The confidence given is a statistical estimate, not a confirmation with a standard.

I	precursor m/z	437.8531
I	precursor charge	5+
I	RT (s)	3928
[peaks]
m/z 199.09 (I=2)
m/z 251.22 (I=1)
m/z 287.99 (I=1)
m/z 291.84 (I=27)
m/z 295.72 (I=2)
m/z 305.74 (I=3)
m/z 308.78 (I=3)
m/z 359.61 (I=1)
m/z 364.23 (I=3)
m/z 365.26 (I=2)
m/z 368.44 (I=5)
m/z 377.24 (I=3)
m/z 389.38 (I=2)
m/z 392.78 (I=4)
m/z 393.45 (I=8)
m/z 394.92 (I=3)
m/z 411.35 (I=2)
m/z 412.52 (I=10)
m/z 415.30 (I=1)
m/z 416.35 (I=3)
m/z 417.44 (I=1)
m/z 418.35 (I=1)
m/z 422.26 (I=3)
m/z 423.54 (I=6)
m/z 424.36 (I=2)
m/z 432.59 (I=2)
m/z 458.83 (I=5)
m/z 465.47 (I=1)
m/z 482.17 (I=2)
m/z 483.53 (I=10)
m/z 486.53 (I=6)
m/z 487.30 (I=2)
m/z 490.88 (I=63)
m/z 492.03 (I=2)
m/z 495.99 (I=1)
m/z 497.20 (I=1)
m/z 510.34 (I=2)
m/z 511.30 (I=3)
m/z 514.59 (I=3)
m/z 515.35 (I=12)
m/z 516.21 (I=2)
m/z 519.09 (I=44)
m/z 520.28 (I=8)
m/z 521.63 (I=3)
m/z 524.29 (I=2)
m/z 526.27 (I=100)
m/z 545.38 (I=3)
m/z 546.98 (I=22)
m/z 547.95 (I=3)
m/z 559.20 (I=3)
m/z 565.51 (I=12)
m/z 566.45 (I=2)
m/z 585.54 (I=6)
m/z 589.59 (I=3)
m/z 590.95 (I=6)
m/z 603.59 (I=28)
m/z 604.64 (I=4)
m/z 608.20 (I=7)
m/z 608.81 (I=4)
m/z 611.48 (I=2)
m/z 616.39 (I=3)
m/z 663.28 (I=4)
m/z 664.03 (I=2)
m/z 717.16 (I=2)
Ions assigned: y3 +LRK = 416.35; y4 +E = 545.38; y5 +A = 616.39; y8++ +VQH = 490.88; y13+++ = 526.27; b3 +LIH = 364.23; b4 +F = 511.30; b9++ = 546.98; b10++ +I = 603.59
Top hit: LIHFVPRDNIVQHAELRK
Estimated probability: 99%
PTMs: none; Molecular formula: C99H161N31O25; Precursor mass error: +0.5 ppm; Share of listed intensity explained: 46%; Backbone bonds with an ion: 8 of 17; Neutral mass: 2184.229 Da

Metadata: The enzyme used for digestion was trypsin. Instrument and fragmentation method: LTQ Orbitrap, CID. Fragment masses are of low resolution, good to about 0.5 m/z.